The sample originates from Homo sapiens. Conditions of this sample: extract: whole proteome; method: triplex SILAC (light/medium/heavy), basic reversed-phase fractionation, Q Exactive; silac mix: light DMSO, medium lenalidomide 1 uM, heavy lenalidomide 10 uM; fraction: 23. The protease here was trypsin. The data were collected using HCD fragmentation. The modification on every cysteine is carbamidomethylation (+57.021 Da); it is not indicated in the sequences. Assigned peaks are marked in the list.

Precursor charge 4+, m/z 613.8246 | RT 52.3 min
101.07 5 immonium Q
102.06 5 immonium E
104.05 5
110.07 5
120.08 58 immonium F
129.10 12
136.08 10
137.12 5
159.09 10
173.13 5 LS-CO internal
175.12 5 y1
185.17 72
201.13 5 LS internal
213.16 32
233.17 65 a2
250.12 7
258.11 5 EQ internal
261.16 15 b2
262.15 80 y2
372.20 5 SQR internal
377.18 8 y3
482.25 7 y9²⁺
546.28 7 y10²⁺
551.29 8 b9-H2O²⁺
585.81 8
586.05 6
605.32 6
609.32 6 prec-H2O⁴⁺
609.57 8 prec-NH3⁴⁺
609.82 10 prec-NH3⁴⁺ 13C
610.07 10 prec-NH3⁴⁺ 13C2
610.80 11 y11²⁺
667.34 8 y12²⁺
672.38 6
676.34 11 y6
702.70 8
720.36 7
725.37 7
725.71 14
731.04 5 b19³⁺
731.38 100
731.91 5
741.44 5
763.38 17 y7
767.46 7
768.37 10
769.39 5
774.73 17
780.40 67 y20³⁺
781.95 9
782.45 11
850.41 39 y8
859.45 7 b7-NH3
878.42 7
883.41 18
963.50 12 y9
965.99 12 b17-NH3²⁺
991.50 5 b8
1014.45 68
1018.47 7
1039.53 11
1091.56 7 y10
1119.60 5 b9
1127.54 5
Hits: {"IFSQRPFDKLEQLSSGNKDSR": 0.99}
PTMs: none
Molecular formula: C106H170N32O35
Calculated monoisotopic mass: 2451.2506 Da
Mass error: +7.6 ppm
Backbone bonds with an ion: 13 of 20
From protein: CCAAT/enhancer-binding protein zeta (CEBPZ, Q03701)
Residues: 306-326
Organism: Homo sapiens
Stretches of unproven order: S3-D8, G16-K18